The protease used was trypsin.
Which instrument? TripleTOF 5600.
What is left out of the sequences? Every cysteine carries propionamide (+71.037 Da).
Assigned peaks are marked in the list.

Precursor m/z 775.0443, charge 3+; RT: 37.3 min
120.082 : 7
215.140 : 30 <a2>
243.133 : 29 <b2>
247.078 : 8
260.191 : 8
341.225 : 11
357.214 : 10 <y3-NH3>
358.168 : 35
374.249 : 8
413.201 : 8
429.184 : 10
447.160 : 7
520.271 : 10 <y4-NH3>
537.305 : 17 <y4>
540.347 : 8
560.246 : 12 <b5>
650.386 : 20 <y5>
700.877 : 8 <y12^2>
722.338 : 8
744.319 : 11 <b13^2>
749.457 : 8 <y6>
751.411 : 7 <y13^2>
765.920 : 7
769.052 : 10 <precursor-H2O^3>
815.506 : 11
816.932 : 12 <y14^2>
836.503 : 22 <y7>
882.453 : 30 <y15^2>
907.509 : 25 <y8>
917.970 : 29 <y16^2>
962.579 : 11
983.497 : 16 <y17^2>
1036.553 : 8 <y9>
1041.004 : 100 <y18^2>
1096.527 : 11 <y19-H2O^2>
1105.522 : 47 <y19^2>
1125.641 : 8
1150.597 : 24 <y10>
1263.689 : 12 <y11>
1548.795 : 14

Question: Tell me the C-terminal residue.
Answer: Residue: lysine (K).

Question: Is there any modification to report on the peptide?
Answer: No modification to report.

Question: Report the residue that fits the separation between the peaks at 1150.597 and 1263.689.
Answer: Observed 113.092, residue mass 113.084, matched to leucine or isoleucine (L/I).

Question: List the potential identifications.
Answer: IEDMAMMTHLNEASVLYNLK
Est. probability: 0.99

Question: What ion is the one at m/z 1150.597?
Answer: That peak, m/z 1150.597, is y10: the last 10 residues (NEASVLYNLK), charge 1+.